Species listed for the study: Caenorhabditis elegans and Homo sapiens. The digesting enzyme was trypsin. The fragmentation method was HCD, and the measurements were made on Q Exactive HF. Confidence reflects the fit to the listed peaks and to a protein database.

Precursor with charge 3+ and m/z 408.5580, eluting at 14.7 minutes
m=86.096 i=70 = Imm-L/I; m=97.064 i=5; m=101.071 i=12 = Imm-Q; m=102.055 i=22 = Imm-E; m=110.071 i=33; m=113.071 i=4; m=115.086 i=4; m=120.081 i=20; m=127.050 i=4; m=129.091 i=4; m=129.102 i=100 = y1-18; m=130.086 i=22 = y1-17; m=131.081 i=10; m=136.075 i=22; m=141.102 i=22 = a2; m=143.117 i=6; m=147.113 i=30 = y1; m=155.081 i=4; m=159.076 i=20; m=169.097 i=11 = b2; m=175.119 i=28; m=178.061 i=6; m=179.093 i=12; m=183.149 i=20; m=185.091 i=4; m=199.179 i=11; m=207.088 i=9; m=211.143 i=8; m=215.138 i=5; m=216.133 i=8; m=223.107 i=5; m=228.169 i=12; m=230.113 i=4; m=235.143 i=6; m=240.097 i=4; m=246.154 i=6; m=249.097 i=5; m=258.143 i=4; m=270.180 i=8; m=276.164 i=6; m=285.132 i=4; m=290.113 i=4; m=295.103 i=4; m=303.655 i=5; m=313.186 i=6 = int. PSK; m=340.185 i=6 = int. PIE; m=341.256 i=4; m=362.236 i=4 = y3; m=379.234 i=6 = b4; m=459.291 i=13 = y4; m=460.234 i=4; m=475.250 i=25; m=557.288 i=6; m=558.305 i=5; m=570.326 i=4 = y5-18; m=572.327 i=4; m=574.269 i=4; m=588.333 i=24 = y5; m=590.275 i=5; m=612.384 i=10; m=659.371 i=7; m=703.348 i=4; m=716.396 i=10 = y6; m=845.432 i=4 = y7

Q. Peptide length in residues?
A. Peptide length = 11 residues.

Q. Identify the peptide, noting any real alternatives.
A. PAPIEQEPSKK [0.99]